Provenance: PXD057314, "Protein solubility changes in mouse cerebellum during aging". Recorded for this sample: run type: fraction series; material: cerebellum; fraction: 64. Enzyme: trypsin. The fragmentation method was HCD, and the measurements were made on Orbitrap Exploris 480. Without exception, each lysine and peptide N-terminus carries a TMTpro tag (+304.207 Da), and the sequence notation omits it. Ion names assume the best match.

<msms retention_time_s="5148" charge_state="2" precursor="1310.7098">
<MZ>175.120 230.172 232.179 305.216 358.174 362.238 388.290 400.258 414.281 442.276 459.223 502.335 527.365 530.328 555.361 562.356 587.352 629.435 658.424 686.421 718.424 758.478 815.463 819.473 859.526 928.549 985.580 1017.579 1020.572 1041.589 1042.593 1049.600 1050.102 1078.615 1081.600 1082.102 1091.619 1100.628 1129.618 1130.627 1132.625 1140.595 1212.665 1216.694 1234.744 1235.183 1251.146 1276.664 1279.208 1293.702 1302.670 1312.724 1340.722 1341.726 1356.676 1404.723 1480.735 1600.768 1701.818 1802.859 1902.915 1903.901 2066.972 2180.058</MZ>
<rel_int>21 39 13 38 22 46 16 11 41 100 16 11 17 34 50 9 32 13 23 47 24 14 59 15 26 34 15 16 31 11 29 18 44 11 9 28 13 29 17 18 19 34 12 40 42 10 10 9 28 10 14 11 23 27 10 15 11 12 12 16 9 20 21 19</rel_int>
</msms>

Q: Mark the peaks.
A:
y4 358.174
y5 459.223
y7 1020.572
y9 1216.694
b1 362.238
b3 530.328
b4 587.352
b5 686.421
b6 815.463
b7 928.549
b8 1042.593
b9 1129.618
b10 1276.664
b11 1404.723
b15^2 1081.600
b10-CH4SO 1212.665
b11-CH4SO 1340.722
a3 502.335
a5 658.424
int PVK 629.435
int PVKE 758.478
int PVKET 859.526
cleaved tag 305.216
b9 isotope 1130.627
b11-CH4SO isotope 1341.726

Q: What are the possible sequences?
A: GPAGVELNSM(+15.99)QPVKETPGNA
Confidence: 99%
Lower-ranked matches: none in contention

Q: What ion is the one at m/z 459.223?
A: The peak at m/z 459.223 is y5: the last 5 residues (TPGNA), charge 1+.

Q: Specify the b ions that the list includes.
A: b1, b3, b4, b5, b6, b7, b8, b9, b10, b11 and b15.

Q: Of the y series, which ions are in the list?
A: y4, y5, y7 and y9.